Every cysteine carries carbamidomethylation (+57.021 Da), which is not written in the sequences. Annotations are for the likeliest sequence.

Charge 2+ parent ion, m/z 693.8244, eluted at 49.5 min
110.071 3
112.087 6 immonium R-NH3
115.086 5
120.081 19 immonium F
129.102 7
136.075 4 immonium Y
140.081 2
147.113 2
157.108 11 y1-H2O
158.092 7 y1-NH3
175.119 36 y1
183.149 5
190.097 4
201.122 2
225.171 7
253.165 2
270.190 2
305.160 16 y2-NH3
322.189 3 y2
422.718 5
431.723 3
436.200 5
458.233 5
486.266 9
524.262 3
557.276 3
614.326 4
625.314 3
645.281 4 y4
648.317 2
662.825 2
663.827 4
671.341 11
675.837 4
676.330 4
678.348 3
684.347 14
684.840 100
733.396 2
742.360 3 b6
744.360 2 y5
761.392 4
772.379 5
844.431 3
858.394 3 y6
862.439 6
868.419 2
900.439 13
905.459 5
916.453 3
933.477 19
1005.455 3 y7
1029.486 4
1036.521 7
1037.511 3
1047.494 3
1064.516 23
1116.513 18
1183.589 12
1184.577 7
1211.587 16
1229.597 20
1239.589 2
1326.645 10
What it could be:
  [Gln->pyro-Glu]-QNRFNVYCFR [very high]
Formula: C62H87N19O16S
Explained intensity: 22%
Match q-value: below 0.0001
Protein: Brevican core protein (Bcan, Q61361)
Organism: Mus musculus
Neutral mass: 1385.634 Da
Looks chimeric with: RISEQFTAMFR, charge 2, m/z 693.35; its peaks: b2 270.190, b4 486.266, y4 524.262, b5 614.326, y5 625.314, b6 761.392, y6 772.379, b7 862.439, y7 900.439, b8 933.477, y8 1029.486, b9 1064.516, y9 1116.513, b10 1211.587, y10 1229.597

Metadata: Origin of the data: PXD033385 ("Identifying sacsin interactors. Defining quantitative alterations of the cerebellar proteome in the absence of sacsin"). Species in the dataset: Homo sapiens and Mus musculus. Sample details: strain: C57BL/6; material: cerebellum; genotype: wild type; extract: whole tissue lysate (8 M urea); method: Orbitrap Exploris 480. Cleavage enzyme: trypsin. Ions fragmented via HCD.